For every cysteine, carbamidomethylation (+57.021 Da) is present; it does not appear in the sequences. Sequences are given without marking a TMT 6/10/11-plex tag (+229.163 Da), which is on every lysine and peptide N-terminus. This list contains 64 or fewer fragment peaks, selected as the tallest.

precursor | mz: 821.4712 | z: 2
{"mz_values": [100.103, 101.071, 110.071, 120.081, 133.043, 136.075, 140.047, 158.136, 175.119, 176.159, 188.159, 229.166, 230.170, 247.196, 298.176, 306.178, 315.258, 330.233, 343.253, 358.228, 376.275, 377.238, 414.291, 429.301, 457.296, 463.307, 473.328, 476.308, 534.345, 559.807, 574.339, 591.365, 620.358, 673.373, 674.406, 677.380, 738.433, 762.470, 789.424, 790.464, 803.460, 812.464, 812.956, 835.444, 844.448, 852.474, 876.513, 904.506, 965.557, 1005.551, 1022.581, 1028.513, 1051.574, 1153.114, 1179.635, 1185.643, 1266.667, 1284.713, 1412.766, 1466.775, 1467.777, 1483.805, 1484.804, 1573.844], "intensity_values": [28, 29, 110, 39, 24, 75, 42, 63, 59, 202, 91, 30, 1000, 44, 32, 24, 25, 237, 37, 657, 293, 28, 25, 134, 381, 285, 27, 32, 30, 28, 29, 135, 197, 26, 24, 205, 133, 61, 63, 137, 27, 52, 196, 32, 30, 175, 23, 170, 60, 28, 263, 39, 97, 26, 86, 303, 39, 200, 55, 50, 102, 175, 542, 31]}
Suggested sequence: QVYGLNFQSK, probability 99%
Modified residues: only the fixed ones | Formula: C70[13C]8H122N16[15N]2O20 | Matched intensity: 73% | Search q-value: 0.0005 | Protein: WH1 domain-containing protein (NEMVEDRAFT_v1g104827, A7S4T4) | Measured neutral mass: 1640.928 Da | Order taken from the database: none
Peaks accounted for: 101.071: imm(Q), 120.081: imm(F), 136.075: imm(Y), 230.170: tag ion, 330.233: a1+, 358.228: b1+, 376.275: y1+, 429.301: a2+, 457.296: b2+, 463.307: y2+, 574.339: y3-NH3+, 591.365: y3+, 620.358: b3+, 677.380: b4+, 738.433: y4+, 762.470: a5+, 790.464: b5+, 812.464: precursor-H2O++, 812.956: precursor-NH3++, 835.444: y5-NH3+, 852.474: y5+, 876.513: a6+, 904.506: b6+, 965.557: y6+, 1005.551: y7-NH3+, 1022.581: y7+, 1051.574: b7+, 1179.635: b8+, 1185.643: y8+, 1266.667: b9+, 1284.713: y9+

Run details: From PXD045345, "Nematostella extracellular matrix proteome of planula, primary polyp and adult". Origin (species): Nematostella vectensis. Cleavage enzyme: trypsin. Which instrument? Q Exactive.